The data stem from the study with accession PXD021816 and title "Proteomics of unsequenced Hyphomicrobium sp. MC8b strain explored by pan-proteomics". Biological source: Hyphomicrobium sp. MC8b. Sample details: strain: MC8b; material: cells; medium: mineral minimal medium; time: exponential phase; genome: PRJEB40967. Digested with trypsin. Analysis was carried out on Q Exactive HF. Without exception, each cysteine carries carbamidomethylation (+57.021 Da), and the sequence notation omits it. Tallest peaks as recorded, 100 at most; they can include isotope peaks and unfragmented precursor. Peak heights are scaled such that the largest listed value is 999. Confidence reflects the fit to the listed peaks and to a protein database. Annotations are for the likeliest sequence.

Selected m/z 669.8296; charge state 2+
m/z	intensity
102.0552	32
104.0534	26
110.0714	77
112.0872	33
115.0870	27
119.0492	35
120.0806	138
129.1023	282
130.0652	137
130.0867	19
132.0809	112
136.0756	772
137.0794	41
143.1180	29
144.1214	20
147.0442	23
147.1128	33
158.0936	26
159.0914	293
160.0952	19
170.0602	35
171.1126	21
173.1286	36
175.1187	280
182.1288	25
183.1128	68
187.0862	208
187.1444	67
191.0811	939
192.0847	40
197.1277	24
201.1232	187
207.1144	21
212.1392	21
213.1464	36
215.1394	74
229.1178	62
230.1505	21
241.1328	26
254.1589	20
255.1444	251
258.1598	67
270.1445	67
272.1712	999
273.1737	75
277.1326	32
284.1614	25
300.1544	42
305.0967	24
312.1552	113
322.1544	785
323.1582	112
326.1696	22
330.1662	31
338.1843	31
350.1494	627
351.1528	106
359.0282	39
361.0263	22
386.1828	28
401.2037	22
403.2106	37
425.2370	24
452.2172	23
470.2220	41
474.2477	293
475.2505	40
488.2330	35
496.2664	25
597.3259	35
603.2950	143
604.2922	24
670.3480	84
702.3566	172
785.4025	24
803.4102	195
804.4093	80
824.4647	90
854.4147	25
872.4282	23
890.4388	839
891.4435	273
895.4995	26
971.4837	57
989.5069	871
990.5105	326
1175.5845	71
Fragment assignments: 175.12 y1 +R, 272.17 y2 +P, 403.21 y3 +M, 474.25 y4 +A, 603.30 y5 +E, 702.36 y6 +V, 803.41 y7 +T, 890.44 y8 +S, 989.51 y9 +V, 1175.58 y10 +W, 350.15 b2 +YW, 158.09 y1-NH3, 254.16 y2-H2O, 255.14 y2-NH3, 386.18 y3-NH3, 785.40 y7-H2O, 872.43 y8-H2O, 322.15 a2, 173.13 int(TV-CO), 183.11 int(TV-H2O), 201.12 int(TV), 229.12 int(VE), 300.15 int(VEA), 312.16 int(TVE-H2O), 330.17 int(TVE), 401.20 int(TVEA), 102.06 imm. E, 104.05 imm. M, 112.09 imm. R-NH3, 136.08 imm. Y, 159.09 imm. W, 137.08 imm. Y isotope, 160.10 imm. W isotope, 273.17 y2 isotope, 323.16 a2 isotope, 351.15 b2 isotope, 475.25 y4 isotope, 804.41 y7 isotope, 891.44 y8 isotope, 990.51 y9 isotope
Call: YWVSTVEAMPR
Probability: 99%
Next best: none
PTMs: none | Mass error: +0.6 ppm | Bonds covered: 10 of 10 | Neutral mass: 1337.645 Da | Stretches of unproven order: none